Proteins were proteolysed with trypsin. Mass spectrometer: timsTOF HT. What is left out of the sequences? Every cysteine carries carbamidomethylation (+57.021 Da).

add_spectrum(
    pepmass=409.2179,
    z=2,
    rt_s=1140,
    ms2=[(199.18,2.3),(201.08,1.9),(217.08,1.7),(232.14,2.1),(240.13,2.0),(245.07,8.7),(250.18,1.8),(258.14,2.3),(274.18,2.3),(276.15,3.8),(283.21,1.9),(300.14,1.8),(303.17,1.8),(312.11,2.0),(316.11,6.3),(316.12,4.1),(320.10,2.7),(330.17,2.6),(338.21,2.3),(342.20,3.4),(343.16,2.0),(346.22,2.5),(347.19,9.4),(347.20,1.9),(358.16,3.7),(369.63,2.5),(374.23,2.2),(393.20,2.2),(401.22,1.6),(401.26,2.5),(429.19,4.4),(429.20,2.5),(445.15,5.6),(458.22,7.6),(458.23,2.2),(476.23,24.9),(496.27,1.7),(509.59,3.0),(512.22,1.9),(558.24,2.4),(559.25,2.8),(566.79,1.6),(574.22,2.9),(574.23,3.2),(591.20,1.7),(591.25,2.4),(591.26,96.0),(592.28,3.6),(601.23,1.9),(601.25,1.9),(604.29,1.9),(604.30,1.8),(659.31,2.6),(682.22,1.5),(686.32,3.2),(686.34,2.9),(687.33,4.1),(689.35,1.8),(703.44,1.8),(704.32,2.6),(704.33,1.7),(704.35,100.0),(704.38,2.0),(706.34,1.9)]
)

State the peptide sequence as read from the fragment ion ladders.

The precursor, m/z 409.2179 with charge state 2+, has neutral mass 816.421 Da.

y ladder, starting at 19.018 for water plus a proton, read from the C-terminus:
y2 276.15: +257.13 = perhaps A + W, or E + K, or R + T (order unknown)
y3 347.19: +71.04 = A
y4 476.23: +129.04 = E
y5 591.26: +115.03 = D
y6 704.35: +113.09 = L/I
Final y -> MH+: 113.08 = L/I

Combined: LLDEA(257.13 Da). These steps give only the mass of each gap. I and L are not distinguished.

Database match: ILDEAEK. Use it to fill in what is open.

EK accounts for the 257.13 gap (calc. 257.138).
Peptide mass: 816.423 Da (calculated).

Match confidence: almost certain, 99%
Fragment assignments: 199.18 a2 | 258.14 y2-H2O | 276.15 y2 | 330.17 y3-NH3 | 342.20 b3 | 347.19 y3 | 358.16 internal LDE | 445.15 internal DEAE | 458.22 y4-H2O | 476.23 y4 | 574.23 y5-NH3 | 591.26 y5 | 686.34 y6-H2O | 704.35 y6